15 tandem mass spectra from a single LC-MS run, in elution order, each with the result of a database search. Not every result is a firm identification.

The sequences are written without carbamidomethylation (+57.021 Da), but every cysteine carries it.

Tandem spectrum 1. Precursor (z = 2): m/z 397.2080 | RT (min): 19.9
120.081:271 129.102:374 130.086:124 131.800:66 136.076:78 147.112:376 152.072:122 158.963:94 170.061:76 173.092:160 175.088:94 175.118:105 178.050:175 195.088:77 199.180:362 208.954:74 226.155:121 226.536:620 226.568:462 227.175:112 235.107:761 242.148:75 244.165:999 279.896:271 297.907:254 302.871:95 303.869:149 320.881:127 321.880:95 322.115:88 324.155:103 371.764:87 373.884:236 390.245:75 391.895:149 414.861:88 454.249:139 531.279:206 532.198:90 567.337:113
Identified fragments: -
Possible identities: none found
Observed mass: 792.401 Da

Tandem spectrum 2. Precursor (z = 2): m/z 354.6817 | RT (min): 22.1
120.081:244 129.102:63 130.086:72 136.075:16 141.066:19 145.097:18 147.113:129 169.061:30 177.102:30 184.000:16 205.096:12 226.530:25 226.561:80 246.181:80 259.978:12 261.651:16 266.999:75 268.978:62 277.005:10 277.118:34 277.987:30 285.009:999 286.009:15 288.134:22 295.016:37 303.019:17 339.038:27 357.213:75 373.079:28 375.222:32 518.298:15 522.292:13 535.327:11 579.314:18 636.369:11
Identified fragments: -
Possible identities: no reliable match
Observed mass: 707.349 Da

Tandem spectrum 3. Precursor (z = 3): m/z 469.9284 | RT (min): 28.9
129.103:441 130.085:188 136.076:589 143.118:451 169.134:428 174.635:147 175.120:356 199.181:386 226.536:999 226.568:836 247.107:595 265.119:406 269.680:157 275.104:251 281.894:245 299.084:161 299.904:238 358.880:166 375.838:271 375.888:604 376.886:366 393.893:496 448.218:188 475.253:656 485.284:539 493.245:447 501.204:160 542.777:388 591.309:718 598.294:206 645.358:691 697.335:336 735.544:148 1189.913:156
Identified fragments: y1 = 175.12 | y4 = 485.28 | y9^2 = 493.25 | y10^2 = 542.78 | y11^2 = 591.31 | y6-18 = 697.34 | a2 = 199.18
Possible identities:
- LIPVGGRDDPVNR: 90%
Modified residues: none; Precursor mass error: +0.3 ppm; Protein match: beta-glucosidase (FOMPIDRAFT_48442, S8E1Z4); Observed mass: 1406.763 Da; Order taken from the database: G5-D9, P10-N12

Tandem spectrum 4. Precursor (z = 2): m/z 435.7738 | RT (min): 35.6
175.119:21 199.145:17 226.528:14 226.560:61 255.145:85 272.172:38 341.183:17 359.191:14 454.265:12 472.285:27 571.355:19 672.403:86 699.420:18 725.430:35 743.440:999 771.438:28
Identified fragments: y1 = 175.12 | y5 = 571.36 | y6 = 672.40 | b2 = 199.15
Possible identities:
- VVTPVVTR: 75%
- none of these: 25%
Observed mass: 869.533 Da

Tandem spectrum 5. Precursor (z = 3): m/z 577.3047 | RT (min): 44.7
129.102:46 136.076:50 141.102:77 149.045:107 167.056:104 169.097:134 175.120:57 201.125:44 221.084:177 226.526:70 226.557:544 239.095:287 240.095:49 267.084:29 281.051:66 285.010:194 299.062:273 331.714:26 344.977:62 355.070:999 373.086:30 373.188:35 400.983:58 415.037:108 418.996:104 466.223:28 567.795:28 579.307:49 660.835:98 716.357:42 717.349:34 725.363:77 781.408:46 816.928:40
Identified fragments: -
Possible identities: no reliable match
Observed mass: 1728.892 Da

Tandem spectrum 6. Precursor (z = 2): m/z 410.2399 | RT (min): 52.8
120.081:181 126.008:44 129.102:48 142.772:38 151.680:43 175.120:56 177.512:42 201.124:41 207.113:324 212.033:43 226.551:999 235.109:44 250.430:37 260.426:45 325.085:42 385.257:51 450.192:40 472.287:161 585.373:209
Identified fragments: y1 = 175.12 | y3 = 385.26 | y4 = 472.29 | y5 = 585.37 | b2 = 235.11 | a2 = 207.11 | internal LS = 201.12 | imm(F) = 120.08
Possible identities:
- SFLSPLR: 80%
- none of these: 20%
Observed mass: 818.465 Da

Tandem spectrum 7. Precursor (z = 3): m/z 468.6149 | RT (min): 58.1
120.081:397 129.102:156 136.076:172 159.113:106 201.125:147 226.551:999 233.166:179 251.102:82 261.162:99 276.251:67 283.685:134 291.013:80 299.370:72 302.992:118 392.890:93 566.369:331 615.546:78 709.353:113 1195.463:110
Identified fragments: y5 = 566.37 | y5^2 = 283.69 | b2 = 261.16 | y1-18 = 129.10 | a2 = 233.17 | imm(F) = 120.08 | imm(Y) = 136.08
Possible identities:
- FITSYLLPPPKK: 60%
- none of these: 40%
Observed mass: 1402.823 Da

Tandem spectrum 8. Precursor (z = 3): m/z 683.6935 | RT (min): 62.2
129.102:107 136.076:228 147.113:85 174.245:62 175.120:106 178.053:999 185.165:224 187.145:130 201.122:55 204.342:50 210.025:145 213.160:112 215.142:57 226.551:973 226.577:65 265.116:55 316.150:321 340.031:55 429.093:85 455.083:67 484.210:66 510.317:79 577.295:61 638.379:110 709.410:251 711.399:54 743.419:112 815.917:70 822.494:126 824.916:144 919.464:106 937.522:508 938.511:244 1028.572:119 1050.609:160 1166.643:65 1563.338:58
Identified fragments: y1 = 175.12 | y8 = 1028.57 | y14^2 = 824.92 | b2 = 213.16 | y14-18^2 = 815.92 | a2 = 185.17 | imm(Y) = 136.08
Possible identities:
- VLSTPAEGEHTLYVTYLR: 60%
- none of these: 40%
Observed mass: 2048.059 Da

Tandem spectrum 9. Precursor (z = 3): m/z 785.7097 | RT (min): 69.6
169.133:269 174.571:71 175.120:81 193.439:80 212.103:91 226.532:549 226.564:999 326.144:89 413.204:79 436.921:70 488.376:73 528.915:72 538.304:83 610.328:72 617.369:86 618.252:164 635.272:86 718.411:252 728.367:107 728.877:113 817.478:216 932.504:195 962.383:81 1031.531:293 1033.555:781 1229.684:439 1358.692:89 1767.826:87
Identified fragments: -
Possible identities: no confident match
Observed mass: 2354.107 Da

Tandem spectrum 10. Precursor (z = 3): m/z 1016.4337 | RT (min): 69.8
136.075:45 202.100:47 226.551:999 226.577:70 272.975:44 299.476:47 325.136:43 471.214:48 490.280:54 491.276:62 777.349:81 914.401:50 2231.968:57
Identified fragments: y4 = 490.28 | y7 = 777.35
Possible identities:
- AKDADEDEGGEEGPAEIDEAELGDDPFAR: 60%
- none of these: 40%
Observed mass: 3046.279 Da

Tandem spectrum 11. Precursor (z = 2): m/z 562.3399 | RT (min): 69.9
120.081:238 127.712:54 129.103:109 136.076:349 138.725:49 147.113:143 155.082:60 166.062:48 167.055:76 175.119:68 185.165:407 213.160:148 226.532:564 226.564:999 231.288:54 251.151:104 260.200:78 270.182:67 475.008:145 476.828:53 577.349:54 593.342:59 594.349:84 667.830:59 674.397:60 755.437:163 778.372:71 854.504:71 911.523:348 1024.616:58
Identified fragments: -
Possible identities: not identified
Observed mass: 1122.665 Da

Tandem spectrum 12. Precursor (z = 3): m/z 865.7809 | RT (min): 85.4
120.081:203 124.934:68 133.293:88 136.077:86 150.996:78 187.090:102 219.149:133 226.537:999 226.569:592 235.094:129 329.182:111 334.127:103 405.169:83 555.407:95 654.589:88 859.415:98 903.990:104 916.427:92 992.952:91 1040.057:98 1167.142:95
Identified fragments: y22^2 = 1167.14 | b3 = 334.13 | b4 = 405.17 | a2 = 235.09 | imm(F) = 120.08
Possible identities:
- MMAAINSAGEVSRPLPISDTLFFK: 45%
- none of these: 55%
Observed mass: 2594.321 Da

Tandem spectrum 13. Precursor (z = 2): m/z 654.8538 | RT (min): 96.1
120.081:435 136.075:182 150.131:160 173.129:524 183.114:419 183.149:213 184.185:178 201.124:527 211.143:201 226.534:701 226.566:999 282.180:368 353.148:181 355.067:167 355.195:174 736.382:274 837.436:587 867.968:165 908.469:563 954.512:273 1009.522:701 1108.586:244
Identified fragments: -
Possible identities: no peptide assigned
Observed mass: 1307.693 Da

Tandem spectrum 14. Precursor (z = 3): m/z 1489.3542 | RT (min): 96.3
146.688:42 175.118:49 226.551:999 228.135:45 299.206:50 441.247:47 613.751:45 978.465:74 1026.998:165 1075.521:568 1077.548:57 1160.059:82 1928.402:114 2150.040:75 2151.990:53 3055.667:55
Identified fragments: -
Possible identities: unassigned
Observed mass: 4465.041 Da

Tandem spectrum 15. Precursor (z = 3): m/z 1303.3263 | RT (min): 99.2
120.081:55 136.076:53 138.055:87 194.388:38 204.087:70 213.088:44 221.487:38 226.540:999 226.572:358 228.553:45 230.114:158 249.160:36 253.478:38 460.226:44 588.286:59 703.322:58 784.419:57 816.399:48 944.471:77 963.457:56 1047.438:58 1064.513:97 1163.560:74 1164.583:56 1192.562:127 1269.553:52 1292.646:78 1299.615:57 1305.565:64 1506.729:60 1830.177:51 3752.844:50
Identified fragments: -
Possible identities: unidentified
Observed mass: 3906.957 Da

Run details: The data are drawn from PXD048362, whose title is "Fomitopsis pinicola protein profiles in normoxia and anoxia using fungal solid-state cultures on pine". organism=Fomitopsis pinicola. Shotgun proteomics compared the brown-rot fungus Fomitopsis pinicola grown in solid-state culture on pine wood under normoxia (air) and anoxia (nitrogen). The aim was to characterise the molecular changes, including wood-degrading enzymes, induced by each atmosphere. Protease for the digest: trypsin. Acquisition instrument: Orbitrap Exploris 480.